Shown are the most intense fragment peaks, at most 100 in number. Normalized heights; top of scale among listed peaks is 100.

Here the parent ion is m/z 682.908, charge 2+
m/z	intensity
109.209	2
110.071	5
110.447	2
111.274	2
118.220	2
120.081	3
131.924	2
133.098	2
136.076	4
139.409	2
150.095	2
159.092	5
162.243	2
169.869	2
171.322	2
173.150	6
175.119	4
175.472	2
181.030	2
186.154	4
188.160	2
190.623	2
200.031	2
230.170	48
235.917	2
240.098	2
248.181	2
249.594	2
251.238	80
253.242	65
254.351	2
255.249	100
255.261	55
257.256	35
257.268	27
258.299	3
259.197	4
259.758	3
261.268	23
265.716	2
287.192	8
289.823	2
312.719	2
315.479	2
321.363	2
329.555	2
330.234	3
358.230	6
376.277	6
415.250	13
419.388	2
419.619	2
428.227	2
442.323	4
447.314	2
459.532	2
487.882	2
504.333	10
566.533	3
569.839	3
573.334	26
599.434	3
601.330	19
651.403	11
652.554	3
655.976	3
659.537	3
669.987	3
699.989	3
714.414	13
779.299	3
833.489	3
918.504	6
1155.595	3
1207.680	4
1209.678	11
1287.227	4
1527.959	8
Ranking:
- (tmt)-GAGWLFGAK(tmt)	90%
Formula: C60[13C]8H103N13[15N]2O14 | Calculated mass: 1363.8018 Da | Explained intensity: 25% | Bond coverage: 8 of 8 | Observed mass: 1363.801 Da | Residues the ladder does not order: none
Labelled peaks:
imm. F 120.081
imm. W 159.092
cleaved tag 230.170
a1 259.197
b1 287.192
a2 330.234
b2 358.230
y1 376.277
b3 415.250
y2 447.314
y3 504.333
a4 573.334
b4 601.330
y4 651.403
b5 714.414
b7 918.504

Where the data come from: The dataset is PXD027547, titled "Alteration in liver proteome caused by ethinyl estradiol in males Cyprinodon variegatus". Sampled organism(s): Cyprinodon variegatus. Recorded for this sample: run type: fraction series; material: liver; sex: male; TMT mix: 5 ethinyl estradiol 100 ng/L pools and 5 solvent control (DMSO) pools; time: 7 days exposure. Enzyme: trypsin. Source instrument: LTQ Orbitrap Elite.